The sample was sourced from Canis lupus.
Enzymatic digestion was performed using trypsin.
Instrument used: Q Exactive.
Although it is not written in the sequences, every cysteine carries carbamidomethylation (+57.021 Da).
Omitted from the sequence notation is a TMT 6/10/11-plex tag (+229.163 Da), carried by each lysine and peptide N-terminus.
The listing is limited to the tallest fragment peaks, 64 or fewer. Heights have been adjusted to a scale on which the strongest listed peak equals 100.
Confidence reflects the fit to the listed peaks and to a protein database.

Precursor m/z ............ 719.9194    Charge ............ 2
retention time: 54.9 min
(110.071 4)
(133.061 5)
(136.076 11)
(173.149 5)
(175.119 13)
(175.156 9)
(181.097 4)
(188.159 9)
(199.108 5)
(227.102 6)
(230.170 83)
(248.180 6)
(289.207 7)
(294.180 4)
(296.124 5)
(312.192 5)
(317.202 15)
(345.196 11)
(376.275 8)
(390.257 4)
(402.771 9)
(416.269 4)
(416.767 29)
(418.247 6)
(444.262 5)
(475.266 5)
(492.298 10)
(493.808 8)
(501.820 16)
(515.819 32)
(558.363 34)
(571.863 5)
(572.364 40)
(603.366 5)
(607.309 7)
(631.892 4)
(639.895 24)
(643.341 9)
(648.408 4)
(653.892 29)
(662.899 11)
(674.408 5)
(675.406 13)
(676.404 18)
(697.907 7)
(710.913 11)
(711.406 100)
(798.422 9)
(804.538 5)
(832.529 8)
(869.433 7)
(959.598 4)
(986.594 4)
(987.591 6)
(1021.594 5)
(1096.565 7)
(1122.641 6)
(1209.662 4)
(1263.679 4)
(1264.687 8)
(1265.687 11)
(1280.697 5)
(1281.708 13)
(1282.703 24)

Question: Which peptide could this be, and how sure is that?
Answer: STGKPTLYN
Estimated probability: 0.98

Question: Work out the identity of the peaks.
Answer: y1+ 133.061 | y2+ 296.124 | y5+ 607.309 | y7+ 1021.594 | y8+ 1122.641 | b1+ 317.202 | b2+ 418.247 | b3+ 475.266 | b4+ 832.529 | b4++ 416.767 | b6++ 515.819 | b7++ 572.364 | b8++ 653.892 | a1+ 289.207 | a2+ 390.257 | a4+ 804.538 | prec-H2O++ 710.913 | prec-NH3++ 711.406 | PT-H2O internal 181.097 | PT internal 199.108 | PTL-H2O internal 294.180 | PTL internal 312.192 | imm. Y 136.076 | tag ion 230.170

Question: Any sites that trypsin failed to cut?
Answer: Count: 0.

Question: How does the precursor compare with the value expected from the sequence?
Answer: Against the calculated m/z of 719.9189, the error is +0.6 ppm.

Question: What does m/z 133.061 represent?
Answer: The ion y1+ gives the peak at m/z 133.061; it corresponds to the last residue (N), charge 1+.